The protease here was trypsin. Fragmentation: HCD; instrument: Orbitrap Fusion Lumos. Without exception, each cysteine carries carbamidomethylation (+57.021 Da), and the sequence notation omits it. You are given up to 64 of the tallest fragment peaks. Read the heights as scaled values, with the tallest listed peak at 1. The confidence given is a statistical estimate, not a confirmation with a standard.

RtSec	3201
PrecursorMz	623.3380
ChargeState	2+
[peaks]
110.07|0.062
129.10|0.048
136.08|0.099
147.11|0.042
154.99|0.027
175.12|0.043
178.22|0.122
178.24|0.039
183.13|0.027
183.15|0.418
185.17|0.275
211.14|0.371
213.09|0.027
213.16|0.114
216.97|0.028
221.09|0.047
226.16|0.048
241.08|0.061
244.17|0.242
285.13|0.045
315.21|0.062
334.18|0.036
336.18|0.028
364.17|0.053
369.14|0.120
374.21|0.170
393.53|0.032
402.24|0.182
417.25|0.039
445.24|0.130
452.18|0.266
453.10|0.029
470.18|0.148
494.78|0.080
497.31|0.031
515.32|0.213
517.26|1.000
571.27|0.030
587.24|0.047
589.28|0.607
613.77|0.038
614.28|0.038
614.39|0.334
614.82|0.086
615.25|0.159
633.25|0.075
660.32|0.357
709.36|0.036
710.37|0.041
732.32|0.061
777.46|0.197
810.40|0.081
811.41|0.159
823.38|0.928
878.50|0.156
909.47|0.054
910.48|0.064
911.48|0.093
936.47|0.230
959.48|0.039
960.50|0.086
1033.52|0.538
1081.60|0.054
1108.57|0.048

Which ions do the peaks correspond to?
y1-H2O at 129.10 | Imm-Y at 136.08 | y1 at 147.11 | int IP-CO at 183.15 | a2 at 185.17 | int IP at 211.14 | b2 at 213.16 | y3 at 364.17 | int PLY at 374.21 | int PLYA at 445.24 | y9^2 at 517.26 | y5 at 589.28 | y6 at 660.32 | y7 at 823.38 | y8 at 936.47 | y9 at 1033.52

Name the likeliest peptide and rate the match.
1) VIPLYAPQCGK, 0.99

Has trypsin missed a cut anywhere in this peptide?
It has none.

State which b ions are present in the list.
b2.

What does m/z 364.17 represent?
mz=364.17; ion=y3; description=the last 3 residues (CGK), charge 1+

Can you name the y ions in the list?
y1, y3, y5, y6, y7, y8 and y9.